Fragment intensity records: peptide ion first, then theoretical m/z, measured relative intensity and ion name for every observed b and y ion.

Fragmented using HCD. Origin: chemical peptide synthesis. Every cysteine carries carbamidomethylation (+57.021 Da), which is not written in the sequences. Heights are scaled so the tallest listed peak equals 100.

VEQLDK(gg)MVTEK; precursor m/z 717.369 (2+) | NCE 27
147.113:21 <y1>
229.118:46 <b2>
276.155:15 <y2>
357.177:75 <b3>
377.203:65 <y3>
425.229:3 <y6++>
470.261:13 <b4>
476.271:26 <y4>
482.742:3 <y7++>
539.284:5 <y8++>
585.288:12 <b5>
603.313:43 <y9++>
607.312:38 <y5>
667.835:35 <y10++>
827.426:10 <b6>
849.450:36 <y6>
958.466:9 <b7>
964.477:100 <y7>
1057.535:15 <b8>
1077.561:90 <y8>
1158.582:4 <b9>
1205.620:51 <y9>
1287.625:7 <b10>
1334.662:7 <y10>

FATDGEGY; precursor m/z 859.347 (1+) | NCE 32
182.081:25 <y1>
219.113:100 <b2>
239.103:44 <y2>
320.160:28 <b3>
368.145:5 <y3>
425.167:9 <y4>
435.187:18 <b4>
492.209:10 <b5>
540.194:5 <y5>
621.251:12 <b6>
641.241:10 <y6>
678.273:4 <b7>

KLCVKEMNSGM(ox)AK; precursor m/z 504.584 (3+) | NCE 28
147.113:11 <y1>
218.150:6 <y2>
242.186:8 <b2>
312.145:2 <y6++>
365.185:2 <y3>
377.665:4 <y7++>
379.715:13 <b6++>
402.217:5 <b3>
422.207:14 <y4>
445.235:22 <b7++>
501.285:19 <b4>
502.257:5 <b8++>
506.234:13 <y9++>
509.239:39 <y5>
555.768:14 <y10++>
574.284:3 <b10++>
623.282:34 <y6>
629.380:9 <b5>
635.783:100 <y11++>
647.801:4 <b11++>
683.320:10 <b12++>
692.325:94 <y12++>
754.322:17 <y7>
758.423:5 <b6>
883.365:12 <y8>
889.463:3 <b7>
1011.460:5 <y9>
1110.528:2 <y10>

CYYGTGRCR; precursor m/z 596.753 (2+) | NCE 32
175.119:42 <y1>
324.101:100 <b2>
353.674:14 <y6++>
435.206:22 <y7++>
487.165:27 <b3>
706.341:19 <y6>
869.405:27 <y7>

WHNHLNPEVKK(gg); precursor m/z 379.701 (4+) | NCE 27
131.081:15 <y1++>
244.663:5 <y3++>
261.156:12 <y1>
288.127:22 <b4++>
309.184:4 <y4++>
324.146:49 <b2>
344.669:23 <b5++>
357.711:23 <y5++>
389.251:13 <y2>
401.691:100 <b6++>
419.216:20 <b10+++>
438.188:9 <b3>
450.217:32 <b7++>
488.319:8 <y3>
514.738:36 <b8++>
539.804:20 <y8++>
575.247:68 <b4>
628.320:15 <b10++>
688.331:18 <b5>
714.414:35 <y5>
802.374:42 <b6>

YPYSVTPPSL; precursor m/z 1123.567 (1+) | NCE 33
219.134:3 <y2>
261.123:16 <b2>
316.187:23 <y3>
413.239:100 <y4>
424.187:6 <b3>
511.219:7 <b4>
514.287:6 <y5>
610.287:3 <b5>
711.335:5 <b6>
808.388:1 <b7>

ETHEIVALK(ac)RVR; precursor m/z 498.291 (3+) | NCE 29
175.119:6 <y1>
231.098:2 <b2>
274.187:1 <y2>
368.156:5 <b3>
392.761:6 <y6++>
442.295:19 <y7++>
497.199:4 <b4>
498.837:54 <y8++>
563.359:100 <y9++>
610.283:1 <b5>
631.888:48 <y10++>
682.412:4 <y11++>

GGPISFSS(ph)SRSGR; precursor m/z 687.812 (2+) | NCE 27
175.119:42 <y1>
212.103:82 <b3>
232.140:24 <y2>
319.172:33 <y3>
325.187:37 <b4>
412.219:39 <b5>
475.274:16 <y4>
482.206:24 <y8++>
525.722:73 <y9++>
559.287:29 <b6>
562.306:100 <y5>
646.320:14 <b7>
659.301:20 <y12++>
729.304:40 <y6>
816.336:59 <y7>
963.404:41 <y8>
1050.436:85 <y9>
1056.451:12 <b10>
1163.521:10 <y10>

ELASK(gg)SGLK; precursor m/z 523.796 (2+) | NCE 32
147.113:26 <y1>
243.134:21 <b2>
260.197:5 <y2>
314.171:5 <b3>
317.218:14 <y3>
367.214:10 <y6++>
401.203:4 <b4>
402.732:16 <y7++>
404.250:40 <y4>
459.274:6 <y8++>
646.388:39 <y5>
733.420:67 <y6>
804.457:100 <y7>
917.541:4 <y8>

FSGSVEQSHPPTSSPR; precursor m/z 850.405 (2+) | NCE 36
235.108:4 <b2>
272.172:4 <y2>
359.204:2 <y3>
379.161:3 <b4>
547.283:1 <y5>
644.336:15 <y6>
733.355:3 <y14++>
741.389:100 <y7>
776.871:3 <y15++>
878.448:15 <y8>
959.422:8 <b9>
965.480:15 <y9>
1093.538:8 <y10>
1222.581:11 <y11>

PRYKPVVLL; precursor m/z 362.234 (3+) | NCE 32
132.102:100 <y1>
245.186:10 <y2>
254.161:32 <b2>
273.163:11 <b4++>
321.690:40 <b5++>
371.224:54 <b6++>
417.224:14 <b3>
420.758:18 <b7++>
477.300:1 <b8++>
545.319:84 <b4>
642.372:5 <b5>
741.441:28 <b6>
840.509:6 <b7>